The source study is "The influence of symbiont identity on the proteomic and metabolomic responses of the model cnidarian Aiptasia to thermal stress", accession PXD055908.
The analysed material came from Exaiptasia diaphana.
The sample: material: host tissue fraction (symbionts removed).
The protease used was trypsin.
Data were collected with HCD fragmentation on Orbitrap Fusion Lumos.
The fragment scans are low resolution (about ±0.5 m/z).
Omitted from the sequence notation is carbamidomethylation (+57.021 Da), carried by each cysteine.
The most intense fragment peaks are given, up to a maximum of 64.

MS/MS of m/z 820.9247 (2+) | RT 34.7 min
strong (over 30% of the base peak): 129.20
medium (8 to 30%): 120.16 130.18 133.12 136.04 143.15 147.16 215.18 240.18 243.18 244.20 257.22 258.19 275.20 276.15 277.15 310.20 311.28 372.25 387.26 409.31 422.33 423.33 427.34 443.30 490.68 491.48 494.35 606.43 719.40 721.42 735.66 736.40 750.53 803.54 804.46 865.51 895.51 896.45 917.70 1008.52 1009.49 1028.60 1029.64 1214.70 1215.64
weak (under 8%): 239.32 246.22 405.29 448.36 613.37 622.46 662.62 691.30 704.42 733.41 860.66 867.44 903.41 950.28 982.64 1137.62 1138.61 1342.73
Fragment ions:
147.16: y1 +K
310.20: y2 +Y
423.33: y3 +I
494.35: y4 +A
622.46: y5 +Q
750.53: y6 +Q
865.51: y7 +D
1028.60: y8 +Y
1214.70: y9 +W
1342.73: y10 +Q
427.34: b4
613.37: b5 +W
129.20: y1-H2O
405.29: y3-H2O
733.41: y6-NH3
409.31: b4-H2O
143.15: a2
136.04: Imm-Y
1029.64: y8 M+1
1215.64: y9 M+1
Best hit: AVKQWYDQQAIYK
Reliability: 99%
Modifications: none; Monoisotopic mass: 1639.8358 Da; Mass error: -0.6 ppm; Matched intensity: 44%; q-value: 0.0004